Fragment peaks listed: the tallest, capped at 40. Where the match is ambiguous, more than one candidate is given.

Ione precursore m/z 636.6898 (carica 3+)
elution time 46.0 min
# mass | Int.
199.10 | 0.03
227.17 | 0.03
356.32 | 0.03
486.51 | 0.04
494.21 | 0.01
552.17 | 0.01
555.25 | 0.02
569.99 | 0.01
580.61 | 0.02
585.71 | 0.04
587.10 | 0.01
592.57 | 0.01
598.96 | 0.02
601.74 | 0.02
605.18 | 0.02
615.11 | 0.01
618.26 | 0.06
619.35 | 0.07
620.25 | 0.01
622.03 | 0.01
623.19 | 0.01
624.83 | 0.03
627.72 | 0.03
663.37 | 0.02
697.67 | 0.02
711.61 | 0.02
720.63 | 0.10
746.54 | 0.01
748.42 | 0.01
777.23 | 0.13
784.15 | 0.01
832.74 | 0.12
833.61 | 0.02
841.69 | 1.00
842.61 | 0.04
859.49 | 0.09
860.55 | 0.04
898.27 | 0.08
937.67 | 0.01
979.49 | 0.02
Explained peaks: 486.51 = y8²⁺, 585.71 = y10²⁺ +PT, 663.37 = y11²⁺ +R, 720.63 = y12²⁺ +N, 777.23 = y13²⁺ +I, 841.69 = y14²⁺ +E, 898.27 = y15²⁺ +I, 227.17 = b2 +II, 356.32 = b3 +E, 832.74 = y14-H2O²⁺, 199.10 = a2
Call: IIEINRPTPQTLEVER
Match probability: 99%
PTMs: none; Formula: C83H142N24O27; Monoisotopic mass: 1907.0476 Da; Matched intensity: 70%; Cleavages seen: 7 of 15; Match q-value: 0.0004; Species: Butyrivibrio fibrisolvens

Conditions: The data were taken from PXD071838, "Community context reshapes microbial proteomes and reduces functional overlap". Cleavage enzyme: trypsin. Fragmentation technique: CID. Fragment tolerance: 0.5 m/z.